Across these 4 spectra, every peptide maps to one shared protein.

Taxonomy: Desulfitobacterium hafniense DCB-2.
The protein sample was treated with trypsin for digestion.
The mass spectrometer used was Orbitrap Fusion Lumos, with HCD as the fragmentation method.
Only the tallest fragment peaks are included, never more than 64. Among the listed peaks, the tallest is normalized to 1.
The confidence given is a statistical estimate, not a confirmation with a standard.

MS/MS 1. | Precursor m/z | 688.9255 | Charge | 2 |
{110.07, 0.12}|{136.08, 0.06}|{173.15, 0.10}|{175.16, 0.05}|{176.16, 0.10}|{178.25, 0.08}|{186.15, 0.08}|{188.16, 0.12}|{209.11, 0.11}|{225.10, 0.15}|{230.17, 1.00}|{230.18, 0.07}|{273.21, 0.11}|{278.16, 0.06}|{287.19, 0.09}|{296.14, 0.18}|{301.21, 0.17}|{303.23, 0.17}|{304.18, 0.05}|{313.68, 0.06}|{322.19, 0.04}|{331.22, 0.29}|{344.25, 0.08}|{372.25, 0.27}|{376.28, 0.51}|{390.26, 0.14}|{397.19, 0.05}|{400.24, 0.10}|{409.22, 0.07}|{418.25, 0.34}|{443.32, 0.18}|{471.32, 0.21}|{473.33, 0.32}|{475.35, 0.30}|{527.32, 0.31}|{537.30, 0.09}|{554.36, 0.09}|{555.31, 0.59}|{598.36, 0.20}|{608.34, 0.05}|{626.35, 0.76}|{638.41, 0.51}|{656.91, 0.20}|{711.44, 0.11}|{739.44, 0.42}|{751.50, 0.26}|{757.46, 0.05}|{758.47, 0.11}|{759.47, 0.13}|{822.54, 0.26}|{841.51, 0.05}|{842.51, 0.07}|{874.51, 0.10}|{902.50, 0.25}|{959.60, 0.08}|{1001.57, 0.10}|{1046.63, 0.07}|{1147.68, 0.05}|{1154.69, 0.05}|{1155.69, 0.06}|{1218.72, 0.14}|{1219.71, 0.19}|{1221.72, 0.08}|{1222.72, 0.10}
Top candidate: [TMT6plex]-TSHAIYVK[TMT6plex]
Chance of being right: 99%
Peak annotations: {"H immonium": 110.07, "Y immonium": 136.08, "HA internal": 209.11, "SH internal": 225.10, "intact tag": 230.17, "SHA internal": 296.14, "a_1+": 303.23, "b_4++": 313.68, "HAI internal": 322.19, "b_1+": 331.22, "y_1+": 376.28, "a_2+": 390.26, "b_2-H2O+": 400.24, "SHAI internal": 409.22, "b_2+": 418.25, "y_2+": 475.35, "a_3+": 527.32, "b_3-H2O+": 537.30, "b_3+": 555.31, "a_4+": 598.36, "b_4-H2O+": 608.34, "b_4+": 626.35, "y_3+": 638.41, "a_5+": 711.44, "b_5+": 739.44, "y_4+": 751.50, "y_5+": 822.54, "a_6+": 874.51, "b_6+": 902.50, "y_6+": 959.60, "b_7+": 1001.57, "y_7+": 1046.63}

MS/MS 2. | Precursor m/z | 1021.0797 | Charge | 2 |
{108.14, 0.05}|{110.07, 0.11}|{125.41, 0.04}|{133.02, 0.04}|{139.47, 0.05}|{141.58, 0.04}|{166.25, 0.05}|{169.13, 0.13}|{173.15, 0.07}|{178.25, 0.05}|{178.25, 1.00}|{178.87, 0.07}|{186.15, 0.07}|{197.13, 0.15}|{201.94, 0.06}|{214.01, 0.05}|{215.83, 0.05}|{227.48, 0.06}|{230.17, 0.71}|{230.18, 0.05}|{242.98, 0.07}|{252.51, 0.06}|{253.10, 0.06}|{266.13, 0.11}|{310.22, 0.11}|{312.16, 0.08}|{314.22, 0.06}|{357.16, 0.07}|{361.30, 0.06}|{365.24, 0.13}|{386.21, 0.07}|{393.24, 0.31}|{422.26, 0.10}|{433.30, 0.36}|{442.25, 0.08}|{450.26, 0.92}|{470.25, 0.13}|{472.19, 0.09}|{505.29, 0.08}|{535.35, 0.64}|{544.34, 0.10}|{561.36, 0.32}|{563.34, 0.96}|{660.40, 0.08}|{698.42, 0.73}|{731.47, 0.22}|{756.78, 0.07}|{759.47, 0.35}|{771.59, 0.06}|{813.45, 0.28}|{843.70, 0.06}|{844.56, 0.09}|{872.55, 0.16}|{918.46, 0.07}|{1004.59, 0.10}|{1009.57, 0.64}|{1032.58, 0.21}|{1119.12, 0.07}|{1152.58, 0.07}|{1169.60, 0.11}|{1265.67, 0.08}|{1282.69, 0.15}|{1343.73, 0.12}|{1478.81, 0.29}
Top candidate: [TMT6plex]-YGLPVLC[Carbamidomethyl]PVDHQGK[TMT6plex]
Chance of being right: 99%
Peak annotations: {"H immonium": 110.07, "PV-CO internal": 169.13, "PV internal": 197.13, "intact tag": 230.17, "DH internal": 253.10, "HQ internal": 266.13, "LPV internal": 310.22, "PVD internal": 312.16, "C[Carbamidomethyl]PV internal": 357.16, "a_1+": 365.24, "b_1+": 393.24, "a_2+": 422.26, "y_2+": 433.30, "b_2+": 450.26, "PVLC[Carbamidomethyl] internal": 470.25, "C[Carbamidomethyl]PVD internal": 472.19, "y_7++": 505.29, "a_3+": 535.35, "y_3-NH3+": 544.34, "y_3+": 561.36, "b_3+": 563.34, "b_4+": 660.40, "y_4+": 698.42, "a_5+": 731.47, "b_5+": 759.47, "y_5+": 813.45, "a_6+": 844.56, "b_6+": 872.55, "a_7+": 1004.59, "y_7+": 1009.57, "b_7+": 1032.58, "y_8-NH3+": 1152.58, "y_8+": 1169.60, "y_9-NH3+": 1265.67, "y_9+": 1282.69, "b_10+": 1343.73, "y_11+": 1478.81}

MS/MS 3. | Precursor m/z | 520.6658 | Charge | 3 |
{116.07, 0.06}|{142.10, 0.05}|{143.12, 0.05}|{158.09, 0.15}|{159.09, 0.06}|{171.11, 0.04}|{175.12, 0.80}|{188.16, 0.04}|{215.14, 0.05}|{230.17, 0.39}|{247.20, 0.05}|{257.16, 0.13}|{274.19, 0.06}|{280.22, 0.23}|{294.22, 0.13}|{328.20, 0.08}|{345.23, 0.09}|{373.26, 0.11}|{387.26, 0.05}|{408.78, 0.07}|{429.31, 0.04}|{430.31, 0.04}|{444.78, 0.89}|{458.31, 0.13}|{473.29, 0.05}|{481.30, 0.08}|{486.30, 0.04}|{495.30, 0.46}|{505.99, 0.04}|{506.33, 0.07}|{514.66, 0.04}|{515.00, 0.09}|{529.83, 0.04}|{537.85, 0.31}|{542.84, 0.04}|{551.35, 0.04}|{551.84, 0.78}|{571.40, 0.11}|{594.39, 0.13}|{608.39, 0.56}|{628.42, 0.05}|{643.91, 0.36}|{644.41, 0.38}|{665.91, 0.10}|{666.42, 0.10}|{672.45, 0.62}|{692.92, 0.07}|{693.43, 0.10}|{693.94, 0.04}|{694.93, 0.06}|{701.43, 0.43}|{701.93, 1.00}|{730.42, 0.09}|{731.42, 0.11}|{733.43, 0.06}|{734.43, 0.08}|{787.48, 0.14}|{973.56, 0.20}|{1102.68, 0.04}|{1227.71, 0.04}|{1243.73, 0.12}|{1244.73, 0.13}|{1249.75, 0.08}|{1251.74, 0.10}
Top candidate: [TMT6plex]-K[TMT6plex]WDTLLAVR
Chance of being right: 99%
Peak annotations: {"AV-CO internal": 143.12, "y_1-NH3+": 158.09, "W immonium": 159.09, "AV internal": 171.11, "y_1+": 175.12, "TL internal": 215.14, "intact tag": 230.17, "y_2-NH3+": 257.16, "y_2+": 274.19, "b_1++": 294.22, "y_3-NH3+": 328.20, "y_3+": 345.23, "b_2++": 387.26, "b_3++": 444.78, "y_4+": 458.31, "b_4-H2O++": 486.30, "b_4++": 495.30, "precursor-H2O+++": 514.66, "b_5-H2O++": 542.84, "b_5++": 551.84, "y_5+": 571.40, "b_6++": 608.39, "b_7++": 643.91, "b_7++ isotope": 644.41, "y_6+": 672.45, "y_7+": 787.48, "y_8+": 973.56, "b_5+": 1102.68}

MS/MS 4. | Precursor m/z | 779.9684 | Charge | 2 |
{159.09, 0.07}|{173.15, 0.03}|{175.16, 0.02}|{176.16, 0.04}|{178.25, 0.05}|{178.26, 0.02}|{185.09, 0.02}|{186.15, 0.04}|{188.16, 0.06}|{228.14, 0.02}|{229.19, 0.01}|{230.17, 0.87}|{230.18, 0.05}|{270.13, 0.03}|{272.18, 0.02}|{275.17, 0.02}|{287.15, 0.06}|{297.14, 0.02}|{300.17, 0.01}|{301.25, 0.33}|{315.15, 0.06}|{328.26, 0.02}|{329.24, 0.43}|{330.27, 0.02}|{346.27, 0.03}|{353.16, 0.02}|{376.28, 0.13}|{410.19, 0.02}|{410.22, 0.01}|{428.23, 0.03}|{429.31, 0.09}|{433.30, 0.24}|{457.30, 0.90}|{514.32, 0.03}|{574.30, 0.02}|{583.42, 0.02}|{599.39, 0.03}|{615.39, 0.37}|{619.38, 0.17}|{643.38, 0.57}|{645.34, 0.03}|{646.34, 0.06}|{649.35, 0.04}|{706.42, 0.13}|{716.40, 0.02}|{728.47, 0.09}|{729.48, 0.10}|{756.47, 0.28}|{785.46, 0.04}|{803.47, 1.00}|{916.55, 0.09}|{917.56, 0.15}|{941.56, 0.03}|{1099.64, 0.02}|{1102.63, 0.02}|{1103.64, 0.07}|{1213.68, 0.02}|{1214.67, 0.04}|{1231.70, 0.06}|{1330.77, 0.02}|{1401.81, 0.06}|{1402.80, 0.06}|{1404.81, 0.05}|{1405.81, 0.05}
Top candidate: [TMT6plex]-VQWIPSWGK[TMT6plex]
Chance of being right: 99%
Peak annotations: {"W immonium": 159.09, "PS internal": 185.09, "intact tag": 230.17, "WI-CO internal": 272.18, "QW-CO internal": 287.15, "WI internal": 300.17, "a_1+": 301.25, "QW internal": 315.15, "b_1+": 329.24, "y_1+": 376.28, "QWI internal": 428.23, "a_2+": 429.31, "y_2+": 433.30, "b_2+": 457.30, "a_3+": 615.39, "y_3+": 619.38, "b_3+": 643.38, "y_4+": 706.42, "a_4+": 728.47, "b_4+": 756.47, "y_5-H2O+": 785.46, "y_5+": 803.47, "y_6+": 916.55, "y_7+": 1102.63}

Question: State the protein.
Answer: Isoleucine--tRNA ligase (ileS, B8FT35).

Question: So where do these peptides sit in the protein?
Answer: TSHAIYVK (205-212), YGLPVLCPVDHQGK (340-353), VQWIPSWGK (429-437), KWDTLLAVR (799-807).

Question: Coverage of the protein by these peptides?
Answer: Of 922 residues, they cover 40 (4%).